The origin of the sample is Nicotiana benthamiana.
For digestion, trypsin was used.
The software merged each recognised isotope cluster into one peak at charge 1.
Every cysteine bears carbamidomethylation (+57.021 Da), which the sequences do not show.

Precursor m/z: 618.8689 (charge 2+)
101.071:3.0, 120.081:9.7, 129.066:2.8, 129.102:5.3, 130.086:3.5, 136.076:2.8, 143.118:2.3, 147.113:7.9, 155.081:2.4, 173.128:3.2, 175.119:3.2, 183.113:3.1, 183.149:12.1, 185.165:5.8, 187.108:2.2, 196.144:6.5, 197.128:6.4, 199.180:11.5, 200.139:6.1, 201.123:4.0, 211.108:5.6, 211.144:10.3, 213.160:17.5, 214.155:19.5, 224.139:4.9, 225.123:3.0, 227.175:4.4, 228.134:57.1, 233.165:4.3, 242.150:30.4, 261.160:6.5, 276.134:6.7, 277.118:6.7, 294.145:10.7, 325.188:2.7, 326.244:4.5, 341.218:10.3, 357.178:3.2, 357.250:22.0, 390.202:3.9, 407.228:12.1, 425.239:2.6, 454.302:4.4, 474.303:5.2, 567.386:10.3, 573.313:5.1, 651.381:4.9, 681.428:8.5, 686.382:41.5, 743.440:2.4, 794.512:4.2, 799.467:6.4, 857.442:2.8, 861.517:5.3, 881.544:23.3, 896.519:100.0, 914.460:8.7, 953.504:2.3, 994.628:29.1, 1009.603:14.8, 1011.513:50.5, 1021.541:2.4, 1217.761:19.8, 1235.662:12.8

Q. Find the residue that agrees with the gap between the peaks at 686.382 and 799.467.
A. Between the peaks lies a gap of 113.085, matching leucine or isoleucine (L/I), for which the residue mass is 113.084.

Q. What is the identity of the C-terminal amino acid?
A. That is arginine (R).

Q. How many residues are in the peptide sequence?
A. It has 11 residues.

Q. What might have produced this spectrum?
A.
#1 INLPIPDVVTR [confident]

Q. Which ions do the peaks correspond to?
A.
ion	m/z
y1	175.119
a2	200.139
b2-NH3	211.108
b2	228.134
internal-NLP	325.188
b3	341.218
internal-IPDV	425.239
y4	474.303
y6	686.382
y7	799.467
y8	896.519
y9	1009.603

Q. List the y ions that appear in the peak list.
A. y1, y4, y6, y7, y8 and y9.

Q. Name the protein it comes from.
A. SAP30-binding protein (LOC104245784, A0A1U7Y6J8, Nicotiana sylvestris), residues 351 to 361; the same sequence is also encoded elsewhere (other genes: 1).

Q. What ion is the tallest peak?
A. The signal at m/z 896.519 is annotated y8: the last 8 residues (PIPDVVTR), charge 1+.